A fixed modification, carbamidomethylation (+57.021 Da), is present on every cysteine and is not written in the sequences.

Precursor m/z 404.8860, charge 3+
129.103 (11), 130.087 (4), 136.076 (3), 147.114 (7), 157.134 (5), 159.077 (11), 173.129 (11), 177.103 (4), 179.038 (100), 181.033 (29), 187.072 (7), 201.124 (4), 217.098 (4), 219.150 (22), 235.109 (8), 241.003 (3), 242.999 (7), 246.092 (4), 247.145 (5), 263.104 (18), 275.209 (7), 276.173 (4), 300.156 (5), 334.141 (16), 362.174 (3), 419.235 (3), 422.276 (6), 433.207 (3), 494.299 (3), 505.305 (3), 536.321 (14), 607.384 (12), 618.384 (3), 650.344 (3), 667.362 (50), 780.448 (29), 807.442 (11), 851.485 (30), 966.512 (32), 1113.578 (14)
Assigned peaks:
y1	147.11
y2	275.21
y3	422.28
y4	536.32
y5	667.36
y6	780.45
y7	851.49
y8	966.51
y9	1113.58
b2	247.15
b3	362.17
b4	433.21
y1-18	129.10
y1-17	130.09
a2	219.15
int DA-28	159.08
int DA	187.07
int FD-28	235.11
int MN	246.09
int FD	263.10
int FK	276.17
int DAI	300.16
int FDA	334.14
Candidate: VFDAIMNFKK
Assignment confidence: 99%
Could also be: none found
Molecular formula: C57H89N13O14S | Calculated monoisotopic mass: 1211.6373 Da | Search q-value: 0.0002 | Neutral mass: 1211.636 Da

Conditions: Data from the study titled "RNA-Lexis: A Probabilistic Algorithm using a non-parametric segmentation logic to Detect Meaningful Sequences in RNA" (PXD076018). Taxon: Homo sapiens. Enzyme: trypsin. Measurements were performed with Orbitrap Exploris 480 as the instrument. Fragment peaks have been charge-reduced to 1+ wherever their charge could be determined.